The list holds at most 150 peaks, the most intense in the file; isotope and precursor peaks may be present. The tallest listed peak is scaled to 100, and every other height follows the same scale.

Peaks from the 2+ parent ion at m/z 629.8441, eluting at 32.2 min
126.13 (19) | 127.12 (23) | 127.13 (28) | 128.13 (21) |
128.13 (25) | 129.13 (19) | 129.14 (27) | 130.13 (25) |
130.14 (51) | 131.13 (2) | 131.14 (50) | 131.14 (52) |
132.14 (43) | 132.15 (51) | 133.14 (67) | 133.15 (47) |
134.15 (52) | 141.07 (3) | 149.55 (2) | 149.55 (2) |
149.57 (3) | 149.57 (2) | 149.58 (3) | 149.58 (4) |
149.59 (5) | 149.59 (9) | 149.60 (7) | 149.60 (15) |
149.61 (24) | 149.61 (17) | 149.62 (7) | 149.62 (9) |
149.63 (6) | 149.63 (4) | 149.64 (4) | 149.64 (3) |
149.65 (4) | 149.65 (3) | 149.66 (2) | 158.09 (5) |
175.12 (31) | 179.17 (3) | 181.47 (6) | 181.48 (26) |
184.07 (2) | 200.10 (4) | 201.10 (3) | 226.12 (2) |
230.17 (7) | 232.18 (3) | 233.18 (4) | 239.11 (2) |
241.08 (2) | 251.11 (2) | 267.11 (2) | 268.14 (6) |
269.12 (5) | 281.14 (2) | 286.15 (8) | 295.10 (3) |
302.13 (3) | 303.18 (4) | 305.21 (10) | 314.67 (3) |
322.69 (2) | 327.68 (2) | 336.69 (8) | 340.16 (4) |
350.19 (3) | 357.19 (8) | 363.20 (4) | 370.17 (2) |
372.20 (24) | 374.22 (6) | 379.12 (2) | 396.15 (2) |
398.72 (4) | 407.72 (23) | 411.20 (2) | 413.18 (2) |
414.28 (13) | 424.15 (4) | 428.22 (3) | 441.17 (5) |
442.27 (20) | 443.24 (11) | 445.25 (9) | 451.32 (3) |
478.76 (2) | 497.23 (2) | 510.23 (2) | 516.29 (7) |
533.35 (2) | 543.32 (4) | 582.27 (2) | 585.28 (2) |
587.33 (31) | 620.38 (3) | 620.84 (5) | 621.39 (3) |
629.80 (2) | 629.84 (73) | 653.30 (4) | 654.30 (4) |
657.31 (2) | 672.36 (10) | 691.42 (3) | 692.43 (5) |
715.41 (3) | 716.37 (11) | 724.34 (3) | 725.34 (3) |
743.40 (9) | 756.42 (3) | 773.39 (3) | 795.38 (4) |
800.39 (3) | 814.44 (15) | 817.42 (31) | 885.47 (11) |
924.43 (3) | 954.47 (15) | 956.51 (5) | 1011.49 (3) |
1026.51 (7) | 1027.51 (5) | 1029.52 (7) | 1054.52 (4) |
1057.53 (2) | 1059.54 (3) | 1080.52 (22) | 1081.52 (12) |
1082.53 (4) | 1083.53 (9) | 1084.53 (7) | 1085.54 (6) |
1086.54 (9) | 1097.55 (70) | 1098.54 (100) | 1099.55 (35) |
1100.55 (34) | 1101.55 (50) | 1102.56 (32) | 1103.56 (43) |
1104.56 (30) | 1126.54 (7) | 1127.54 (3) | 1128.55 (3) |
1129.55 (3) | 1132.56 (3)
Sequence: [+304.2071]-HTEAAAAQR
Match confidence: 99%
Mods: a TMTpro tag on the N-terminus
Calculated mass: 1257.6750 Da
Precursor mass error: -1.1 ppm
Intensity explained: 54%
Cleavages seen: 8 of 8
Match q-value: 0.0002
Protein: Heterogeneous nuclear ribonucleoprotein D0 (Hnrnpd, Q60668)
Protein positions: 86-94
Observed mass: 1257.674 Da
Residues the ladder does not order: none
Ion assignments:
* 175.12 = y1
* 303.18 = y2
* 374.22 = y3
* 445.25 = y4
* 516.29 = y5
* 587.33 = y6
* 716.37 = y7
* 817.42 = y8
* 442.27 = b1
* 543.32 = b2
* 672.36 = b3
* 743.40 = b4
* 372.20 = b4++
* 814.44 = b5
* 407.72 = b5++
* 885.47 = b6
* 443.24 = b6++
* 956.51 = b7
* 478.76 = b7++
* 158.09 = y1-NH3
* 286.15 = y2-NH3
* 357.19 = y3-NH3
* 428.22 = y4-NH3
* 800.39 = y8-NH3
* 363.20 = b4-H2O++
* 398.72 = b5-H2O++
* 414.28 = a1
* 715.41 = a4
* 620.84 = prec-H2O++
* 629.84 = prec++
* 302.13 = int. TEA
* 305.21 = cleaved tag
* 126.13 = reporter
* 127.12 = reporter
* 127.13 = reporter
* 128.13 = reporter
* 128.13 = reporter
* 129.13 = reporter
* 129.14 = reporter
* 130.13 = reporter
* 130.14 = reporter
* 131.13 = reporter
* 131.14 = reporter
* 131.14 = reporter
* 132.14 = reporter
* 132.15 = reporter
* 133.14 = reporter
* 133.15 = reporter
* 134.15 = reporter

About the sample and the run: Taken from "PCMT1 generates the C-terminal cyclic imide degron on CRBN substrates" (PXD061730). The study covers Homo sapiens and Mus musculus. Sample details: run type: fraction series; material: hippocampus; tmt channels: wild type and Crbn knockout mice (4 each); fraction: 10. Proteins were digested with trypsin. Acquisition: HCD on Orbitrap Eclipse.